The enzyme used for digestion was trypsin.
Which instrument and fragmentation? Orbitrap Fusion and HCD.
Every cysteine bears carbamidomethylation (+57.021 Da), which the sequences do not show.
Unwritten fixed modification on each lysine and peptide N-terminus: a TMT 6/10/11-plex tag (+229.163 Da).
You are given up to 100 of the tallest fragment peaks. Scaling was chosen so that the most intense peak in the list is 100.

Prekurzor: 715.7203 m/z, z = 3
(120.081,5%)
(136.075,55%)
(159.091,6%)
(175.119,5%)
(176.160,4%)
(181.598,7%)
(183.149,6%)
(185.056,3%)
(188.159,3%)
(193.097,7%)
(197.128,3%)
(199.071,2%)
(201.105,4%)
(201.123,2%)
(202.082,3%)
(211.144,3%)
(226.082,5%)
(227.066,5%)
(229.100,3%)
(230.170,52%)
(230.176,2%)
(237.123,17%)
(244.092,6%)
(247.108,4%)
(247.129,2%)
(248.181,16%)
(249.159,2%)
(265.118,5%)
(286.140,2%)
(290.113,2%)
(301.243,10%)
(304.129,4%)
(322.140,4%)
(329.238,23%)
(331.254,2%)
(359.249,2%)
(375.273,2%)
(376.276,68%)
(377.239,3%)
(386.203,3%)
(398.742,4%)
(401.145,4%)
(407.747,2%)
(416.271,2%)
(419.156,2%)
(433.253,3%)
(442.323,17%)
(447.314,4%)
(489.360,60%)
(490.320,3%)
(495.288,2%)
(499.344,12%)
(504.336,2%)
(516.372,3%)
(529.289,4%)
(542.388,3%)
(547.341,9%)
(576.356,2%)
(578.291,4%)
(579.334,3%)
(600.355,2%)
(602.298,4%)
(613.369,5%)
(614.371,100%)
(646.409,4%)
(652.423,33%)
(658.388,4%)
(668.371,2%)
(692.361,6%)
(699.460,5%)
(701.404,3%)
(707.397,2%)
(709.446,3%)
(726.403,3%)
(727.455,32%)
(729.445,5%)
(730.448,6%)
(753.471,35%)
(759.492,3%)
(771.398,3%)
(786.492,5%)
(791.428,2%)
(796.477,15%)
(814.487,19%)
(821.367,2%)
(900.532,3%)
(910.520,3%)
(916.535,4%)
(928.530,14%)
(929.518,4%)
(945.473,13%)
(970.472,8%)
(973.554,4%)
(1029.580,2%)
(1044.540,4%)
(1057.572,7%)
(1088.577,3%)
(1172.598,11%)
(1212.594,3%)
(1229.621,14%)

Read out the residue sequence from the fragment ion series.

The precursor ion at m/z 715.7203 carries charge 3+, so its neutral mass is 2144.139 Da.

Stepping through the y ions from the C-terminus, beginning from water plus a proton (19.018):
y1 376.276: +357.258 = K(+229.16)
y2 489.360: +113.084 = L/I
y3 652.423: +163.063 = Y
y4 753.471: +101.048 = T
y5 916.535: +163.064 = Y
y6 973.554: +57.019 = G
y7 1088.577: +115.023 = D
End of the y ladder to MH+: 1056.57 = a stretch of undetermined residues

b ladder, starting at 1.007 for a proton, read from the N-terminus:
b1 329.238: +328.231 = V with the terminal +229.16
b2 442.323: +113.085 = L/I
b3 499.344: +57.021 = G
b4 614.371: +115.027 = D
b5 727.455: +113.084 = L/I
b6 814.487: +87.032 = S
b7 928.530: +114.043 = N
b8 1057.572: +129.042 = E
b9 1172.598: +115.026 = D
b10 1229.621: +57.023 = G

The spectrum matches VLGDLSNEDGYTYLK, whose calculated mass is 2144.141 Da. The mass differences alone cannot distinguish L from I.

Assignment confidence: very strong, 99%
Identified fragments: {"136.075": "imm. Y", "201.123": "internal LS", "202.082": "internal SN", "226.082": "internal NE-H2O", "230.170": "whole tag", "237.123": "internal YT-CO", "244.092": "internal NE", "247.108": "internal YT-H2O", "265.118": "internal YT", "286.140": "internal LGD", "301.243": "a1", "304.129": "internal GYT-H2O", "322.140": "internal GYT", "329.238": "b1", "359.249": "y1-NH3", "376.276": "y1", "377.239": "y4++", "442.323": "b2", "489.360": "y2", "499.344": "b3", "614.371": "b4", "652.423": "y3", "699.460": "a5", "709.446": "b5-H2O", "727.455": "b5", "753.471": "y4", "786.492": "a6", "796.477": "b6-H2O", "814.487": "b6", "900.532": "a7", "910.520": "b7-H2O", "916.535": "y5", "928.530": "b7", "973.554": "y6", "1029.580": "a8", "1057.572": "b8", "1088.577": "y7", "1172.598": "b9", "1212.594": "b10-NH3", "1229.621": "b10"}